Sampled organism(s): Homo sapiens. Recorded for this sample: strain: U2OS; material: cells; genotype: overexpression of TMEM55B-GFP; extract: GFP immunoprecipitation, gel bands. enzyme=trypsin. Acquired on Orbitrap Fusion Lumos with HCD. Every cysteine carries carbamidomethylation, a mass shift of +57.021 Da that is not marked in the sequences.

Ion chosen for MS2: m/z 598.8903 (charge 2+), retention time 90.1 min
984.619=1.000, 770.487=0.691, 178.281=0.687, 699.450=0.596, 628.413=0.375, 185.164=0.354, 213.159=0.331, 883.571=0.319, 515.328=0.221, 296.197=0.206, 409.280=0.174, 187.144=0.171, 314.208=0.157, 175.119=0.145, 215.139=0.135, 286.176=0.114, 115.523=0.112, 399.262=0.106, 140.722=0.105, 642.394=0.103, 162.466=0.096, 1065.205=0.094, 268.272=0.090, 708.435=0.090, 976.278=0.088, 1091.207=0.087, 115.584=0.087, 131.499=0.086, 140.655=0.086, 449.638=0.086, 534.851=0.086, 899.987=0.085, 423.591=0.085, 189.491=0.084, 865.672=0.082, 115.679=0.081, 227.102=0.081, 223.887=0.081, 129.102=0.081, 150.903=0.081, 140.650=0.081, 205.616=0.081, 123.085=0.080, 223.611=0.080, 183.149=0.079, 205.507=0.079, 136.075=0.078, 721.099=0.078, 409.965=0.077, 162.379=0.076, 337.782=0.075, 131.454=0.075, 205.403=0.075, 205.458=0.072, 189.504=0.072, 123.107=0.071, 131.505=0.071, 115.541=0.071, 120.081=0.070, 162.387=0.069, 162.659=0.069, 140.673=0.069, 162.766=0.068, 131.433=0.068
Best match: VLTLAALLLNR - 0.99
Chemical formula: C55H101N15O14 | Protein: Protein fem-1 homolog B (FEM1B, Q9UK73) | Precursor neutral mass: 1195.766 Da
Assigned peaks:
- y1, 175.119
- y4, 515.328
- y5, 628.413
- y6, 699.450
- y7, 770.487
- y8, 883.571
- y9, 984.619
- b2, 213.159
- b3, 314.208
- b3-H2O, 296.197
- b4-H2O, 409.280
- a2, 185.164
- int(LT-CO), 187.144
- int(LT), 215.139
- int(TLA), 286.176
- int(LTLA), 399.262